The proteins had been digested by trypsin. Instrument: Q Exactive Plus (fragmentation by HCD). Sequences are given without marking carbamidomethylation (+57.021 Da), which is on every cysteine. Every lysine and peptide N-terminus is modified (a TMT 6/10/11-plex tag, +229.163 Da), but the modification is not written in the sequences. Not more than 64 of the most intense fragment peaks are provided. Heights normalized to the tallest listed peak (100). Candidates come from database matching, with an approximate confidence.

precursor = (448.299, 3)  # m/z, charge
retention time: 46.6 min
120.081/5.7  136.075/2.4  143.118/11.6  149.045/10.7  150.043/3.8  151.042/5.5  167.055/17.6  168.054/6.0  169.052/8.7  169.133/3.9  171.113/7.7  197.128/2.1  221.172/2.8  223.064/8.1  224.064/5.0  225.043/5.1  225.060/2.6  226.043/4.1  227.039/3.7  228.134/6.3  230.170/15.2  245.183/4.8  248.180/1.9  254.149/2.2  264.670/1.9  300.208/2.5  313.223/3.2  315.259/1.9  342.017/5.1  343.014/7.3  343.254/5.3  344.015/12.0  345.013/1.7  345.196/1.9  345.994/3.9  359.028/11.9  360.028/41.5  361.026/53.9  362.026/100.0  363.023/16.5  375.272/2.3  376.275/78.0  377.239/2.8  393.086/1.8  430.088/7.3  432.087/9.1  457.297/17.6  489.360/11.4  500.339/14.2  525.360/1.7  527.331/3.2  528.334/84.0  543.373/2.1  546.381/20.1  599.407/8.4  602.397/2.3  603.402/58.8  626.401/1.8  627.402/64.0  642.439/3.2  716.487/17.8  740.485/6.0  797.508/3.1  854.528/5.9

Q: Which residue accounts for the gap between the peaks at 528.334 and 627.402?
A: They sit 99.068 apart, and that matches valine (V) (residue mass 99.068).

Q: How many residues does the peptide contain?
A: Residues: 9.

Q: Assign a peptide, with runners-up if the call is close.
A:
#1 LNAVLGGIK (confidence 99%)

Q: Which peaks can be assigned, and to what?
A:
| m/z | ion |
|---|---|
| 143.118 | int(AV-CO) |
| 171.113 | int(AV) |
| 228.134 | int(LGG) |
| 230.170 | whole tag |
| 245.183 | y2 2+ |
| 315.259 | a1 |
| 343.254 | b1 |
| 376.275 | y1 |
| 457.297 | b2 |
| 489.360 | y2 |
| 500.339 | a3 |
| 528.334 | b3 |
| 546.381 | y3 |
| 599.407 | a4 |
| 603.402 | y4 |
| 627.402 | b4 |
| 716.487 | y5 |
| 740.485 | b5 |
| 797.508 | b6 |
| 854.528 | b7 |

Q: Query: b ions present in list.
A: b1, b2, b3, b4, b5, b6 and b7.

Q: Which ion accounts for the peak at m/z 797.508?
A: The peak at m/z 797.508 comes from b6, that is, the first 6 residues (LNAVLG), charge 1+.

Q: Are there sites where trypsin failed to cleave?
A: None.